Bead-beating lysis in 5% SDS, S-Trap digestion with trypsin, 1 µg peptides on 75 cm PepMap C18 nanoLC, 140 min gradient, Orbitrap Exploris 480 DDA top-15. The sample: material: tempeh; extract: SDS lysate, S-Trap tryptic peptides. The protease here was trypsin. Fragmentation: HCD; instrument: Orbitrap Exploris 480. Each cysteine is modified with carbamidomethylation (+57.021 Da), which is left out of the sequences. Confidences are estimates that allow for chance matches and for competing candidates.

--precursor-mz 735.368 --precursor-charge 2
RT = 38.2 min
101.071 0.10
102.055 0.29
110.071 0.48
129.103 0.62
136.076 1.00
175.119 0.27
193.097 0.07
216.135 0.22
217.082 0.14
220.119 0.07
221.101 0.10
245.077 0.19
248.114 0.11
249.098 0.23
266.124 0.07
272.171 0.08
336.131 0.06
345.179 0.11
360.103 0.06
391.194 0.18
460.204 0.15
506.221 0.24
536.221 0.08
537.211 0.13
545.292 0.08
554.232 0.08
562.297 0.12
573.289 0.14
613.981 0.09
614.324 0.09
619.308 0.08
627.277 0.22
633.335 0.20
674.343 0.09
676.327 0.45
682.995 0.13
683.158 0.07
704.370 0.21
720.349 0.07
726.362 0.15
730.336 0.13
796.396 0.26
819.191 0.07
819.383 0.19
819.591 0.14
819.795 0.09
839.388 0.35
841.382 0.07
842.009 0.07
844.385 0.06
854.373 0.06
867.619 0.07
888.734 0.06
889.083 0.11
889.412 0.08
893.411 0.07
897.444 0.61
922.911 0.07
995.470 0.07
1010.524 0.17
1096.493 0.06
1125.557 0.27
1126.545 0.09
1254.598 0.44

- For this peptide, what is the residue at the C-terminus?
  Arginine (R).

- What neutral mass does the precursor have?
  The expression (m/z − 1.00728) × 2 evaluates to 1468.721 Da.

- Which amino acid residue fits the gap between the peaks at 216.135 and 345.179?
  The difference is 129.044, which corresponds to glutamate (E), residue mass 129.043.

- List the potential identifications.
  {"SKEDITYATSQAR": "almost certain"}

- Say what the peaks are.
  y1	175.119
y5	562.297
y6	633.335
y7	796.396
y8	897.444
y9	1010.524
y10	1125.557
y11	1254.598
b2	216.135
b3	345.179
b4	460.204
b5	573.289
b6	674.343
b7-18	819.383
a5	545.292
prec-18(2+)	726.362
int(ED-28)	217.082
int(ED)	245.077
imm Q	101.071
imm E	102.055
imm Y	136.076